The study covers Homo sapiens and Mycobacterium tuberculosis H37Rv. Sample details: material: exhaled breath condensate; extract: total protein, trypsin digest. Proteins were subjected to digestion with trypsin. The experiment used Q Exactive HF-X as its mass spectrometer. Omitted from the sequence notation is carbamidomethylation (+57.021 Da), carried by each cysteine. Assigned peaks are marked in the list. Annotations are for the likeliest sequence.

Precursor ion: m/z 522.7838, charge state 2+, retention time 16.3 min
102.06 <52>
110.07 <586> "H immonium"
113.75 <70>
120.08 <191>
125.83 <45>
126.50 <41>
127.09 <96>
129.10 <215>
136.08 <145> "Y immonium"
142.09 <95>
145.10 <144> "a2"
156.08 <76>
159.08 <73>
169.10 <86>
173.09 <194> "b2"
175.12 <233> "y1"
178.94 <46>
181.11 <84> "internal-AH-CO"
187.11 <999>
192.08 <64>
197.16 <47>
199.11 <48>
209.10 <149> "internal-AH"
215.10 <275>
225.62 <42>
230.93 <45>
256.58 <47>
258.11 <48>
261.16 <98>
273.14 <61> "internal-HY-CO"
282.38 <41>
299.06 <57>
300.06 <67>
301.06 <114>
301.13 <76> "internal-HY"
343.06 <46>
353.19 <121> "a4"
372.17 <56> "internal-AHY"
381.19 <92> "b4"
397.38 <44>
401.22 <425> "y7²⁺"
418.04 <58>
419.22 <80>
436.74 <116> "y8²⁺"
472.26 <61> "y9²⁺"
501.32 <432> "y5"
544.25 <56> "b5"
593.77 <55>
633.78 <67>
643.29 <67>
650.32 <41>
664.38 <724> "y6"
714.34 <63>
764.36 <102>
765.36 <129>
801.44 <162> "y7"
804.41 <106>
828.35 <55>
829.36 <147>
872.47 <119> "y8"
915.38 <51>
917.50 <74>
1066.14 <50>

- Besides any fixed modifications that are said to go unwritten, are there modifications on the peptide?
  Negative.

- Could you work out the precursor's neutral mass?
  Neutral mass: 1043.553 Da; formula: (m/z − 1.00728) × 2.

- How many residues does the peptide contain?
  Number of residues: 10.

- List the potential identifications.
  TAAHYGAVVR
Est. probability: 99%